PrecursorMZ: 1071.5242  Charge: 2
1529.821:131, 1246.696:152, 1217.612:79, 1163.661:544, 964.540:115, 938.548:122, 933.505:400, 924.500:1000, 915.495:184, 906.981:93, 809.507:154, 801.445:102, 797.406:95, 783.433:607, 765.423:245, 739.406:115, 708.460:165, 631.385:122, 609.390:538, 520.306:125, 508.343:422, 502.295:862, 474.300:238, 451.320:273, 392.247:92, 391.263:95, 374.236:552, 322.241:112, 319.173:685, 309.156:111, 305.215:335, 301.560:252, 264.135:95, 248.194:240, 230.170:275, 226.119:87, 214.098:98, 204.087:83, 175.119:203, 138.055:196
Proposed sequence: [TMTpro]-SQPT[Phospho]T[Phospho]PQETVTGK[TMTpro], 90%; alternatively [TMTpro]-S[Phospho]QPTT[Phospho]PQETVTGK[TMTpro], 5%
Molecular formula: C73[13C]14H148N18[15N]4O35P2
Precursor mass error: +1.6 ppm
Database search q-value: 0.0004
Protein: Protein piccolo (Pclo, Q9QYX7)
Residues: 856-868
Taxon: Mus musculus
Measured neutral mass: 2141.034 Da
Residues the ladder does not order: P3-T5, P6-Q7
Peaks accounted for, assuming the first:
* 451.320 = y1 +K[TMTpro]
* 508.343 = y2 +G
* 609.390 = y3 +T
* 708.460 = y4 +V
* 809.507 = y5 +T
* 938.548 = y6 +E
* 1163.661 = y8 +PQ
* 392.247 = b1 +[TMTpro]-S
* 520.306 = b2 +Q
* 1246.696 = y9-H3PO4
* 502.295 = b2-H2O
* 305.215 = tag ion

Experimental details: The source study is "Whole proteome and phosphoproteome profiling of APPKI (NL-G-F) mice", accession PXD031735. This sample is of Mus musculus origin. Experimental condition: material: brain. The protease here was trypsin. Instrument: Q Exactive HF, HCD.